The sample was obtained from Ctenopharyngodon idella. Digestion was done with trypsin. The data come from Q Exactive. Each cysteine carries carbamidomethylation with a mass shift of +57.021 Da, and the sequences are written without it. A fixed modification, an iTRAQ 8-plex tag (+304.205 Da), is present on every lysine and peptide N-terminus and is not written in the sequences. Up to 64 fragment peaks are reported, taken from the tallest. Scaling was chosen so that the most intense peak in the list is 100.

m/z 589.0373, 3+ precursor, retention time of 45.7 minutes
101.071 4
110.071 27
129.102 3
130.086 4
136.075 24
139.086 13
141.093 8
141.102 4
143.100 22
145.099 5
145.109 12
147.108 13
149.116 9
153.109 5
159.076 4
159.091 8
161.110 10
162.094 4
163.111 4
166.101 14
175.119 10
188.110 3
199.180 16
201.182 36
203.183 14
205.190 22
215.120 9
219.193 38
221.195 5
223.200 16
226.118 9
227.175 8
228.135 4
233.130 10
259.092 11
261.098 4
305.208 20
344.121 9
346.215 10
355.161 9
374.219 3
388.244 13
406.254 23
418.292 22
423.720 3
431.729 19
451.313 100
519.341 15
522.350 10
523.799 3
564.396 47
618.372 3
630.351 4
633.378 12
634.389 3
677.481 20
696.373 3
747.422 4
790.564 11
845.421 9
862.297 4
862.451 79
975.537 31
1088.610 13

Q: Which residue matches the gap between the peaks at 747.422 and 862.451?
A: A difference of 115.029 is observed; it matches aspartate (D), residue mass 115.027.

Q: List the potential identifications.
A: TINNDILLIK
Confidence: 99%

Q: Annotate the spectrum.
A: {"y1": 451.313, "b5": 862.451, "y2": 564.396, "b6": 975.537, "b1": 406.254, "y3": 677.481, "whole tag": 305.208, "b2": 519.341, "b7": 1088.610, "b3": 633.378, "y4": 790.564, "b5-NH3": 845.421, "b4": 747.422}

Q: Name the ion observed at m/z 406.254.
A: The signal at m/z 406.254 corresponds to b1, namely the first residue (T), charge 1+.

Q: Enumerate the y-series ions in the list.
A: y1, y2, y3 and y4.

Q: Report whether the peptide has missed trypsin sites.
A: Count: 0.

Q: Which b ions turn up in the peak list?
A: b1, b2, b3, b4, b5, b6 and b7.